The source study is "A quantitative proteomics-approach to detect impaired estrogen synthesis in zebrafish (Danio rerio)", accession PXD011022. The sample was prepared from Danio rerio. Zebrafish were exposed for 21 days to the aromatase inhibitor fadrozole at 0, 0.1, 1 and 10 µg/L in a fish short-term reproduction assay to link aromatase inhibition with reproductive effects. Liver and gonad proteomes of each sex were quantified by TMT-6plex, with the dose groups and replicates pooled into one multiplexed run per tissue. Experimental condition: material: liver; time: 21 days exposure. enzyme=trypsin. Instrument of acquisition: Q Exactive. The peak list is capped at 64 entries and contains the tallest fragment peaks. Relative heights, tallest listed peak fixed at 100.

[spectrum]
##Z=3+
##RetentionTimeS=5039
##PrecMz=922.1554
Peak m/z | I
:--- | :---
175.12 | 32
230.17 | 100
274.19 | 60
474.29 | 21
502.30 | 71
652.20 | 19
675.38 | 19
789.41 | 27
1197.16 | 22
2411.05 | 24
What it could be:
1. (tmt)-MLSNNMASVEELK(tmt)EIDVEVR: 0.90
PTMs: a TMT 6/10/11-plex tag on the N-terminus and a TMT 6/10/11-plex tag on K13
Chemical formula: C112[13C]8H204N28[15N]2O39S2
Precursor error: -3.9 ppm
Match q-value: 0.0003
Observed mass: 2763.444 Da
Stretches of unproven order: M1-L2, S3-N4, M6-D16, V17-E18
Fragment matches: y1+ at 175.12; y2+ at 274.19; y4+ at 502.30; b2+ at 474.29; b4+ at 675.38; b5+ at 789.41; intact tag at 230.17